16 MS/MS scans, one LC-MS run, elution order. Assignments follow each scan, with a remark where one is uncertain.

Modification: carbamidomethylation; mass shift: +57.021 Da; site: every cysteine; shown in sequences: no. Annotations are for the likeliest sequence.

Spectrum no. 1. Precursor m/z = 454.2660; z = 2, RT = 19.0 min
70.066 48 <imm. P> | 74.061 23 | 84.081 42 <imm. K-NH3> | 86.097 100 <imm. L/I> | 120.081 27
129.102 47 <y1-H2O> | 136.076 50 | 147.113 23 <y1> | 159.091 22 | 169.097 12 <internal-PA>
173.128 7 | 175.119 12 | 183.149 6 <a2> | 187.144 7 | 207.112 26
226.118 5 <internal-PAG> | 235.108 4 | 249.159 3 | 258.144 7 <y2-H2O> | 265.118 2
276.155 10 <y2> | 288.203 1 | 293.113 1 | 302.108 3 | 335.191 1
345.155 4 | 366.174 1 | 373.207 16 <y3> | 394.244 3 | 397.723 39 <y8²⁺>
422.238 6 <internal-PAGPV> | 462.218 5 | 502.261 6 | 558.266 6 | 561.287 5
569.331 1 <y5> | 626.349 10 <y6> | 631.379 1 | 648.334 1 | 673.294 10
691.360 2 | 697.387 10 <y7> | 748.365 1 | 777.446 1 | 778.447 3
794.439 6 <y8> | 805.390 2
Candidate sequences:
#1 IPAGPVPEK [0.95]

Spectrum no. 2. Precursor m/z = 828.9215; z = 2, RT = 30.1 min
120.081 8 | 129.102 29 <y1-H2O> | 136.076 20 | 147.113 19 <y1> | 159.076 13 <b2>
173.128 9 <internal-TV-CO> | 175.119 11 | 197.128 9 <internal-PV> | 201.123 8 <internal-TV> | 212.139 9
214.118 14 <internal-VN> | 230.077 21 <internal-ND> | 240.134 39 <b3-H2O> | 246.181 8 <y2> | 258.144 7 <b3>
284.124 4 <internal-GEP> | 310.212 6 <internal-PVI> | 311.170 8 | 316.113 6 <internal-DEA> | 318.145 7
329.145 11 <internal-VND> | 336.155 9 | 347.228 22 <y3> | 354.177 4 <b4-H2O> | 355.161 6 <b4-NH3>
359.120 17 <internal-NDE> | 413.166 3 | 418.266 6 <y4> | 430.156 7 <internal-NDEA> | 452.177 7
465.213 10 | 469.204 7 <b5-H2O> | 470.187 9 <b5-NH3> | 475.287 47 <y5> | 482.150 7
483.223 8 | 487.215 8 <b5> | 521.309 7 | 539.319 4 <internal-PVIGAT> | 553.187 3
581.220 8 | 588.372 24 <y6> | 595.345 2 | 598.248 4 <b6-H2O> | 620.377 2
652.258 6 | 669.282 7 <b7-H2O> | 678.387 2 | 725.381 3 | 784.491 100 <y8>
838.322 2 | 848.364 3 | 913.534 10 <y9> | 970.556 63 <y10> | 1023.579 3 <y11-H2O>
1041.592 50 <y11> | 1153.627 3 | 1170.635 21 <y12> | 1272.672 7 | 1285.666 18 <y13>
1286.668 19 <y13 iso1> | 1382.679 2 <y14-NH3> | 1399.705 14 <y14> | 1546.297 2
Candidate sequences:
#1 GTVNDEAGEPVIGATVK [0.90]

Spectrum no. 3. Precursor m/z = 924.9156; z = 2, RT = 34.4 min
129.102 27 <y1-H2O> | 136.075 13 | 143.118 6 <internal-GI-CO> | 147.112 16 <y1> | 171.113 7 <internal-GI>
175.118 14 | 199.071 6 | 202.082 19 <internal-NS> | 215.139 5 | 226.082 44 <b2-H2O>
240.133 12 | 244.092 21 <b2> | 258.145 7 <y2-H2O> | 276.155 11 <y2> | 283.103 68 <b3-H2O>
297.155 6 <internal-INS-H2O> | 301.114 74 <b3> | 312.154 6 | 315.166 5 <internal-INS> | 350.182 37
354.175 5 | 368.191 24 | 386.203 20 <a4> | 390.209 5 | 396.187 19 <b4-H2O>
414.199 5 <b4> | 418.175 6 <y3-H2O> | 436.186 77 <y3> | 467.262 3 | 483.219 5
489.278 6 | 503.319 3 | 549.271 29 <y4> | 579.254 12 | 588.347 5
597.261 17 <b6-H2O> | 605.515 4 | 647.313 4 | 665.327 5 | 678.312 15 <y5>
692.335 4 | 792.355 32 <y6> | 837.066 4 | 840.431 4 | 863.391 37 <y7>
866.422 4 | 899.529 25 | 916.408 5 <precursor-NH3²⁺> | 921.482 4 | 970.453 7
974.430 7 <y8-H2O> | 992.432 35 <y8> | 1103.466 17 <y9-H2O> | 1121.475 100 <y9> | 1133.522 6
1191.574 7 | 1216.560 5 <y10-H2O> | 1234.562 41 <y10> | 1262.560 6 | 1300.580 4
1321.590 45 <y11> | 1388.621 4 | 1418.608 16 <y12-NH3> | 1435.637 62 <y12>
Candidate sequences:
#1 ENGINSIEEANEICEK [0.99]

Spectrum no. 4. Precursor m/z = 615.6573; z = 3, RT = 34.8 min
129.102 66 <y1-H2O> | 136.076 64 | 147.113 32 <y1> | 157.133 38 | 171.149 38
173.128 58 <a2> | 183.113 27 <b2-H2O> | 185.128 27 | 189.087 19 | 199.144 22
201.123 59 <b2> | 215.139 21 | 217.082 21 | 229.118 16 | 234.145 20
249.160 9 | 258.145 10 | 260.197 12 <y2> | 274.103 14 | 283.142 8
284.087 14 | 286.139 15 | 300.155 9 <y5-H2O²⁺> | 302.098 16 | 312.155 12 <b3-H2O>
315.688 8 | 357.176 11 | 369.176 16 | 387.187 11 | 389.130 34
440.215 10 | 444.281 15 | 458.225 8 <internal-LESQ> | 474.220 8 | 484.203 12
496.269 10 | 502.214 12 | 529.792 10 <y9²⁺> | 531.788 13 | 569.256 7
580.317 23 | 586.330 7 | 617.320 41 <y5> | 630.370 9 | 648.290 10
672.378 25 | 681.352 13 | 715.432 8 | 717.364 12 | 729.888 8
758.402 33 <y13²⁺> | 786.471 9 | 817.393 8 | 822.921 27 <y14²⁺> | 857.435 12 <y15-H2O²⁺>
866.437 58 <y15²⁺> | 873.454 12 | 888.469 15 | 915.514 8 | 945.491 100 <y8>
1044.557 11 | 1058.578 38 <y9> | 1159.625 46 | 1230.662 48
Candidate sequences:
#1 ISELESQISQLQNDLK [0.95]

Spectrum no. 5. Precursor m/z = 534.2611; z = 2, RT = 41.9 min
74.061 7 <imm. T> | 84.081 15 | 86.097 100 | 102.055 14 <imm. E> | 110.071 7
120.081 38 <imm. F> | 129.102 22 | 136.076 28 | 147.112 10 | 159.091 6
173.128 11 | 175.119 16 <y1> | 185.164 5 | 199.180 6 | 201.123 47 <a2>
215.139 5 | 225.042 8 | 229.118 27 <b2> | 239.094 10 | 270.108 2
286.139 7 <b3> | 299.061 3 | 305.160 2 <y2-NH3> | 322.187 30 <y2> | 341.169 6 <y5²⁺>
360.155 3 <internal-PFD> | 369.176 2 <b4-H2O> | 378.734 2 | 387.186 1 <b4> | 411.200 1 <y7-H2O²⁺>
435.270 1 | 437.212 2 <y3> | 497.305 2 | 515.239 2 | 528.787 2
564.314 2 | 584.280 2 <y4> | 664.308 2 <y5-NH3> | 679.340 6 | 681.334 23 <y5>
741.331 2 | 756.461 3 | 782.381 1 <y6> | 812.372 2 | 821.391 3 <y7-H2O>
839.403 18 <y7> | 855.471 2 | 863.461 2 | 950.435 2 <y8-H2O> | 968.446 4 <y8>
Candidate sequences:
#1 VEGTPFDFR [0.99]

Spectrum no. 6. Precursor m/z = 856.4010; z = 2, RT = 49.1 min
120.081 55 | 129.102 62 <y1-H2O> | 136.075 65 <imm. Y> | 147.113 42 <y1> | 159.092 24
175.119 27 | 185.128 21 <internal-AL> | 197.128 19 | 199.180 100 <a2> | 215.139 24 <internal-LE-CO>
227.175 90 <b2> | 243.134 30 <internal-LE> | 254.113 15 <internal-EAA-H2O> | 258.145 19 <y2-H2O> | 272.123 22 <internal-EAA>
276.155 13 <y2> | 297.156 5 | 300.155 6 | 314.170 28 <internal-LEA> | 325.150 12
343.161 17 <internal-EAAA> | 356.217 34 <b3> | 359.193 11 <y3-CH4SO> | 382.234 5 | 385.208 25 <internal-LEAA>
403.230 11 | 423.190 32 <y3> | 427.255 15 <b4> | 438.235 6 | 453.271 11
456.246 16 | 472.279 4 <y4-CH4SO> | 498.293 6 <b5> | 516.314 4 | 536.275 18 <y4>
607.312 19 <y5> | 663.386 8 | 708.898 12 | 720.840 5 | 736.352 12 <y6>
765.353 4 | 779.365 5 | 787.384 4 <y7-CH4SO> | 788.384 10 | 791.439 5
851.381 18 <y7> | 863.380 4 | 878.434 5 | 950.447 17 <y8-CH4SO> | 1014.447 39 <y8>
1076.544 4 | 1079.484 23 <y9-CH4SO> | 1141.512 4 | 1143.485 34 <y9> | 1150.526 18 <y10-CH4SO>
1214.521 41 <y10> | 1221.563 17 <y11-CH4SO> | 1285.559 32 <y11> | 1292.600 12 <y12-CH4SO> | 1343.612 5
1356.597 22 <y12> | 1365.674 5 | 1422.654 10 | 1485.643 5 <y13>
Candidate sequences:
#1 LLEAAAEYDEALM[Oxidation]EK [0.90]

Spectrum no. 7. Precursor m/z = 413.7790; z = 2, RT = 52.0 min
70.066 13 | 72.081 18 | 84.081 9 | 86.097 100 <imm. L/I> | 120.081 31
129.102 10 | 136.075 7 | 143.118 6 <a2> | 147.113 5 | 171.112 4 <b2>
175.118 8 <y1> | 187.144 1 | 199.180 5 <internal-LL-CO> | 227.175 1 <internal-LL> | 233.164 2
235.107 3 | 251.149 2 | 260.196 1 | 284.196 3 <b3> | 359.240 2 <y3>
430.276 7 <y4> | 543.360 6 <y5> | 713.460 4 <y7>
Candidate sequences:
#1 LGLLAALR [0.95]

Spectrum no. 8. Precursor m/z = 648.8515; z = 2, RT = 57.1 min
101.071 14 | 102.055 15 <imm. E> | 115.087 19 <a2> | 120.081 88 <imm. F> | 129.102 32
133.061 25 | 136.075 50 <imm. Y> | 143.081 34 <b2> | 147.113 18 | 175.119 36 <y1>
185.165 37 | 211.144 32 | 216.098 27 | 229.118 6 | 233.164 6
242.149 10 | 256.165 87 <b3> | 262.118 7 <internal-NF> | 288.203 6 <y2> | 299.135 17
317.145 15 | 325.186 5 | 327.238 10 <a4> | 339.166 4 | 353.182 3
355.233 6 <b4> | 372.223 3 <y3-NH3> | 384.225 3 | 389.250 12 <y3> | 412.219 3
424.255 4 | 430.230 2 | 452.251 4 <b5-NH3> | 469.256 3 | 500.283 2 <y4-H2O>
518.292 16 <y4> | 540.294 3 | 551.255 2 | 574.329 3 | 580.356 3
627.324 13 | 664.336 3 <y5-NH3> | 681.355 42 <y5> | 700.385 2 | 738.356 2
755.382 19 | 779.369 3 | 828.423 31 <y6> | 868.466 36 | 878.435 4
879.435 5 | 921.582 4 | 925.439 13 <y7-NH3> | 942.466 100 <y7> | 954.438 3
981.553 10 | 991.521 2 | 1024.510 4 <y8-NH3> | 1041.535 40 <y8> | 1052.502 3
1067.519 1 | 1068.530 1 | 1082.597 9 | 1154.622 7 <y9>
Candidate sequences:
#1 AALVNFYETLR [0.99]
Probably mixed in: TNTILQSAFFR (2+, m/z 649.35): b2 216.098, b3 317.145, b4 430.230, y3 469.256, y4 540.294, y5 627.324, y6 755.382, y7 868.466, y8 981.553, y9 1082.597

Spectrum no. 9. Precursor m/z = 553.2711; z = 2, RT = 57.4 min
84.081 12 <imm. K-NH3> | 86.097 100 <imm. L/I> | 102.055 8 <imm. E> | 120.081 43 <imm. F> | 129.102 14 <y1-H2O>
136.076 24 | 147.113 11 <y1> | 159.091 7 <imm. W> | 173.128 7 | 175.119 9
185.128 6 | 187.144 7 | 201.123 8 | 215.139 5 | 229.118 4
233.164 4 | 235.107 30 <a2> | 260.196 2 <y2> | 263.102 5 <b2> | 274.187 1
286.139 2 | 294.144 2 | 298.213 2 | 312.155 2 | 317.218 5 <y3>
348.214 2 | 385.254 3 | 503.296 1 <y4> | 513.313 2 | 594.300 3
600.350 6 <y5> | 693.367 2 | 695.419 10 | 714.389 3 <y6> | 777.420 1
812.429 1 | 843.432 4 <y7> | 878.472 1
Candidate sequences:
#1 DFENPWGLK [0.99]

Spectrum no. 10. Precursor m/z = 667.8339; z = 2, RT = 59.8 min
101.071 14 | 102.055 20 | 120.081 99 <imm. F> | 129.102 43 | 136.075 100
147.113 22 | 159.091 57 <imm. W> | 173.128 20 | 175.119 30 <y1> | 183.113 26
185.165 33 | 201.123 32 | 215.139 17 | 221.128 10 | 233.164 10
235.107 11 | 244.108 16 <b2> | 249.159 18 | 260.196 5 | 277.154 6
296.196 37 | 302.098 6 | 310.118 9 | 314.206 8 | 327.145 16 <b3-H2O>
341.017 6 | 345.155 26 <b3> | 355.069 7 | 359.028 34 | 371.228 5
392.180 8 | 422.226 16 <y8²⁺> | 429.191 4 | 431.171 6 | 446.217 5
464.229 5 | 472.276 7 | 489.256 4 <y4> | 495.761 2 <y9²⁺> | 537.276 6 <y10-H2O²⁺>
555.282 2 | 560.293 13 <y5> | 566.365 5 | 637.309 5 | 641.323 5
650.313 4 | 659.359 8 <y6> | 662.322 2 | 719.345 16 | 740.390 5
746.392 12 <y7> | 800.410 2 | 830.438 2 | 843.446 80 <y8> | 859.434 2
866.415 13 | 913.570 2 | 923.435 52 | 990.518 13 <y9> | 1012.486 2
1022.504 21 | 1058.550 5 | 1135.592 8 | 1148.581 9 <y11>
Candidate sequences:
#1 WGTFPSVAGAWR [0.99]

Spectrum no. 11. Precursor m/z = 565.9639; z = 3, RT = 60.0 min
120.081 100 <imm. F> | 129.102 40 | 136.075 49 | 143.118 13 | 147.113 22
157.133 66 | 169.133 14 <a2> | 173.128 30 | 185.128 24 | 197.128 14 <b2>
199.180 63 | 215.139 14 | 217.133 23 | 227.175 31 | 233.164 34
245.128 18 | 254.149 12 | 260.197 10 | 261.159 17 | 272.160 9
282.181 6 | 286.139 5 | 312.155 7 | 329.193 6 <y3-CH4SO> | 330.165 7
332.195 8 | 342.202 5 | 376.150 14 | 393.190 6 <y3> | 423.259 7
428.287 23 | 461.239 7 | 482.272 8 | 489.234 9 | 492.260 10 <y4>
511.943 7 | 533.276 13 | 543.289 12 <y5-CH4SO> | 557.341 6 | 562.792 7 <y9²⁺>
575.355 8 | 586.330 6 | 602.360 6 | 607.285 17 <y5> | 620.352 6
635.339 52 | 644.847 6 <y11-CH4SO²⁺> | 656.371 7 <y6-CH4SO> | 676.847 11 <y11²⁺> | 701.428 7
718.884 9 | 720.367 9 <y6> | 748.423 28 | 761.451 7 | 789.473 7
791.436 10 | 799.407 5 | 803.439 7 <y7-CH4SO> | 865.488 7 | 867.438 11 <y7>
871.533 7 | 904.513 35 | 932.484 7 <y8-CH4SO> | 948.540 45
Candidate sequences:
#1 VPFLDKEFLDVAM[Oxidation]R [0.99]

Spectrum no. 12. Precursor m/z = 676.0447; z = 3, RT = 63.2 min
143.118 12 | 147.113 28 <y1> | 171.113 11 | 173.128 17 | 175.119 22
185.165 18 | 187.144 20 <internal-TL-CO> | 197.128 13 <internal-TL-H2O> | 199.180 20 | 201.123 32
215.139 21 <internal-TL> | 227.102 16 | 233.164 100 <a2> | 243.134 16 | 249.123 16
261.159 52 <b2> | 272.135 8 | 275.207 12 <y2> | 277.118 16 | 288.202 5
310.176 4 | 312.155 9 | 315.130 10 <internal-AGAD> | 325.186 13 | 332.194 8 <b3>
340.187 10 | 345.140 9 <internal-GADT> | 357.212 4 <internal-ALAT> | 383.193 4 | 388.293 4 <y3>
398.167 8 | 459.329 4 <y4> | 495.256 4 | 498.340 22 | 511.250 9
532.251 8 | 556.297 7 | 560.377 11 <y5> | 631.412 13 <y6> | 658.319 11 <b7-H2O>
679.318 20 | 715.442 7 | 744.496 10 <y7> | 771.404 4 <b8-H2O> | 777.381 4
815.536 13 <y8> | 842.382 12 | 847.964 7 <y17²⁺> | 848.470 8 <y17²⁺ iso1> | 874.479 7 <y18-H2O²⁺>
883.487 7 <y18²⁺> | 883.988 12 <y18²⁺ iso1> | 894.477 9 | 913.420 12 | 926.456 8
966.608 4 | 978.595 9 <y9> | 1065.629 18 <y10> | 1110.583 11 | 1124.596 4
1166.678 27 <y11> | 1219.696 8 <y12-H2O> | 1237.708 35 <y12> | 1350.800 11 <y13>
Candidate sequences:
#1 LFAGADTLATSYALATAIKK [0.99]

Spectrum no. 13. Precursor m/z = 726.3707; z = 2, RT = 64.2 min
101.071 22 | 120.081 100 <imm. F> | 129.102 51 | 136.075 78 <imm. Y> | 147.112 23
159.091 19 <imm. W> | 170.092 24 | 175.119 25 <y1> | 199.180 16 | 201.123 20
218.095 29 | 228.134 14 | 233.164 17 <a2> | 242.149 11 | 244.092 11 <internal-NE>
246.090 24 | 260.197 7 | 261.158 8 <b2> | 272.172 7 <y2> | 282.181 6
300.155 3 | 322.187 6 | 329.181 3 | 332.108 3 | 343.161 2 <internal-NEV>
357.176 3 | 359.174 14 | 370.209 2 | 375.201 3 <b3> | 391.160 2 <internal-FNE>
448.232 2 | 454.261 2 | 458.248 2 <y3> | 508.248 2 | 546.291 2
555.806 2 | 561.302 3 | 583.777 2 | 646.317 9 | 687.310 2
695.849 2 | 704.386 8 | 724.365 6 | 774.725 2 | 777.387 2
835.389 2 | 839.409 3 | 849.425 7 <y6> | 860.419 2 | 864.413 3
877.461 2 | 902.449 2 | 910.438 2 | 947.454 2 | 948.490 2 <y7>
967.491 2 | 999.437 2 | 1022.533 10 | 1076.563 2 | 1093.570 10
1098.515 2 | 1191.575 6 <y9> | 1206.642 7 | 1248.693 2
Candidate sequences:
#1 LFNEVEYVWPR [0.75]

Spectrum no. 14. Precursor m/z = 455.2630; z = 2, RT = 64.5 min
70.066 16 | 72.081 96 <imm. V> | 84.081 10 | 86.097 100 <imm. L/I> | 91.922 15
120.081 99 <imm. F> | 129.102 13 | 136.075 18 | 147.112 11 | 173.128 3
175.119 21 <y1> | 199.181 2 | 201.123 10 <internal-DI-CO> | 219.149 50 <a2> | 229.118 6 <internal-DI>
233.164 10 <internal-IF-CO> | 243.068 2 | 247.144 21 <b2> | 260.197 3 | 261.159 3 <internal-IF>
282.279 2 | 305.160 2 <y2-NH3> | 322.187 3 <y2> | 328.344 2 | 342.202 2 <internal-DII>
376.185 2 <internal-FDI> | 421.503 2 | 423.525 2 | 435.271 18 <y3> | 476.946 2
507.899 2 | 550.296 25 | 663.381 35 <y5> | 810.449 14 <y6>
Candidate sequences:
#1 VFDIIFR [0.75]

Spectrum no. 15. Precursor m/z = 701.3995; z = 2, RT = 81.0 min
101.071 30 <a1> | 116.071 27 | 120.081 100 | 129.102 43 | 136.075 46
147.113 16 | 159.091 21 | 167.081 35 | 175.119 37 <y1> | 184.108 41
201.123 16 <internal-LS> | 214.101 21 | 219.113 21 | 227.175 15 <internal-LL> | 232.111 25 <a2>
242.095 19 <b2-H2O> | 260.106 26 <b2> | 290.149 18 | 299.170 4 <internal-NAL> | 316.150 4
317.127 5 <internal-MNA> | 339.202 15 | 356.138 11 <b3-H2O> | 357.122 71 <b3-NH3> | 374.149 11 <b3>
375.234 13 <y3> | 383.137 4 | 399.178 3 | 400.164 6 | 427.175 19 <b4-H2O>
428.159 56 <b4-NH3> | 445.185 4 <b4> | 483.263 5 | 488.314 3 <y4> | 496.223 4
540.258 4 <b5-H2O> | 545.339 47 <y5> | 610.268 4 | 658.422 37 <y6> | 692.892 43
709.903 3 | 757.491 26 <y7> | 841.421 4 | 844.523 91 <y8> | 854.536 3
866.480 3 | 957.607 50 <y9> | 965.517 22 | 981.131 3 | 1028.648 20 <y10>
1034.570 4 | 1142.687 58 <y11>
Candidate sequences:
#1 QMNALSVLGLLSR [0.99]

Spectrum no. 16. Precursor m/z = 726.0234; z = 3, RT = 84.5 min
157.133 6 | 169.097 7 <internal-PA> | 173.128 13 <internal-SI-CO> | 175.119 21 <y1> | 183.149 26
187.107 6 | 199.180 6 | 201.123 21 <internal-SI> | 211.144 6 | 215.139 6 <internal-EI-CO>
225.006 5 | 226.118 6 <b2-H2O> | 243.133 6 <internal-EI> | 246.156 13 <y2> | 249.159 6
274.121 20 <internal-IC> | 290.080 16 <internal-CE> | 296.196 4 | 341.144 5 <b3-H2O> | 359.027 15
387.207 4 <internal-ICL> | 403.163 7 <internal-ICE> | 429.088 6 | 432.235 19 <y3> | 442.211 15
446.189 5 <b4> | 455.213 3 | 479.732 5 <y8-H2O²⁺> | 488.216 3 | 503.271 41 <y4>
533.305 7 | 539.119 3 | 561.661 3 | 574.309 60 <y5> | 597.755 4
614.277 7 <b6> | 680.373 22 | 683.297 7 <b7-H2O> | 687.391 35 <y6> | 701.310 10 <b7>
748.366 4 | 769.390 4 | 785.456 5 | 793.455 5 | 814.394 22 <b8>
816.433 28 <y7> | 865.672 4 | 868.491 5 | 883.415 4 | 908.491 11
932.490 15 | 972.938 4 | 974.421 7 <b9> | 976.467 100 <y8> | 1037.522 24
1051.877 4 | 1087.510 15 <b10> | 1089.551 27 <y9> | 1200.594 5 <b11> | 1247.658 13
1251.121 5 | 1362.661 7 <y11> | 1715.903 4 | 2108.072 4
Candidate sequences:
#1 DKDSPASICLICEIAAWAR [0.99]

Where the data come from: The proteins underwent trypsin digestion. Data acquired on Q Exactive HF.